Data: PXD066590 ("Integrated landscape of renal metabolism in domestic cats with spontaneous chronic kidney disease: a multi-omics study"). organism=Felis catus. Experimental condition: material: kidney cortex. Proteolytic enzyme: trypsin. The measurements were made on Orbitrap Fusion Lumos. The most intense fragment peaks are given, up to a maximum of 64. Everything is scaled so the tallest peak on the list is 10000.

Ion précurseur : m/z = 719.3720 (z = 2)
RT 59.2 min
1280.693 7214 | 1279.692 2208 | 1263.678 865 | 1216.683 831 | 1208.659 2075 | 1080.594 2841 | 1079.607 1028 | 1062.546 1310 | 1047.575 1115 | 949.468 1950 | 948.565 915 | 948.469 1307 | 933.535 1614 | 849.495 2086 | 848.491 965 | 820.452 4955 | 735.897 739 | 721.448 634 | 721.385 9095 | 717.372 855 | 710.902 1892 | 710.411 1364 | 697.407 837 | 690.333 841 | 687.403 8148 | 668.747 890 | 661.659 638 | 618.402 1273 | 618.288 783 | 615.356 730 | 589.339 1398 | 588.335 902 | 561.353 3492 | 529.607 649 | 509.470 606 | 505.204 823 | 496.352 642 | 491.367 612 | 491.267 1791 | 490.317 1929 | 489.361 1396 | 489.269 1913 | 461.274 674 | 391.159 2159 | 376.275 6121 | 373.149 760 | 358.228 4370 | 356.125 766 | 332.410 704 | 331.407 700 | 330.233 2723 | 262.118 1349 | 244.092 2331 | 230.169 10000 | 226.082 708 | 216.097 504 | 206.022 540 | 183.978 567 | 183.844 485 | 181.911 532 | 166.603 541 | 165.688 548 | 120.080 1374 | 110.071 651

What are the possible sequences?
{"NEFNLVC(cam)GQK(tmt)": "99%"}

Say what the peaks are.
* 376.275 = y1
* 561.353 = y3
* 721.385 = y4
* 820.452 = y5
* 933.535 = y6
* 1047.575 = y7
* 244.092 = b2
* 391.159 = b3
* 505.204 = b4
* 618.288 = b5
* 226.082 = b2-H2O
* 373.149 = b3-H2O
* 216.097 = a2
* 120.080 = immonium F
* 230.169 = cleaved tag